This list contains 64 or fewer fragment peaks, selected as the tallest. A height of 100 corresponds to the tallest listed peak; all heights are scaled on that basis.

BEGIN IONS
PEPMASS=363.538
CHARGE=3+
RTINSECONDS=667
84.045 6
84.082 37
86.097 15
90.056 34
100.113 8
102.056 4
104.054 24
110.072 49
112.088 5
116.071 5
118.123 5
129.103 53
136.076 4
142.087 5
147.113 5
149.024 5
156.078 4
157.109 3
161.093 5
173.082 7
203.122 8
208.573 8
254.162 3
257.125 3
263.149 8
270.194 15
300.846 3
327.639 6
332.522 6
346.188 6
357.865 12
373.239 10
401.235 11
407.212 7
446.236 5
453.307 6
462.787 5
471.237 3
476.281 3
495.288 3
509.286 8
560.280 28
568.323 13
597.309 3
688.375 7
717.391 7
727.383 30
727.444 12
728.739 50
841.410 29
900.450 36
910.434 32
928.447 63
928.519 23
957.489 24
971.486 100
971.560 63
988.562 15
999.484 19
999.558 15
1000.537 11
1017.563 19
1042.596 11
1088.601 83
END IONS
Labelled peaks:
y1 90.056
y2 161.093
y4 446.236
y5 560.280
y6 688.375
b2 270.194
b3 401.235
b7 928.519
b8 999.558
a3 373.239
a8 971.560
precursor-NH3(3+) 357.865
precursor 1088.601
imm(E-H2O) 84.045
imm(K-NH3) 84.082
imm(L/I) 86.097
imm(E) 102.056
imm(M) 104.054
imm(R-NH3) 112.088
Proposed peptides: {"RLMKNREAA": "99%"}
Modified residues: none
Elemental formula: C44H81N17O13S
Matched intensity: 36%
Bonds covered: 6 of 8
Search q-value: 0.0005
Precursor neutral mass: 1087.592 Da
Order not fixed by the main ion series: R1-L2, R6-E7

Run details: The material is from Homo sapiens. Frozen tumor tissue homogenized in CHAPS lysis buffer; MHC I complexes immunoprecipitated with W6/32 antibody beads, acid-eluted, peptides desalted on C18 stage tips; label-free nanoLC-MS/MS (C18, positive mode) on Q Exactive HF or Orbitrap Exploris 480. Conditions of this sample: material: lung tumor tissue; clinical group: non-small cell lung carcinoma; extract: MHC class I immunoprecipitation (W6/32), eluted peptides. No protease was used to prepare these peptides.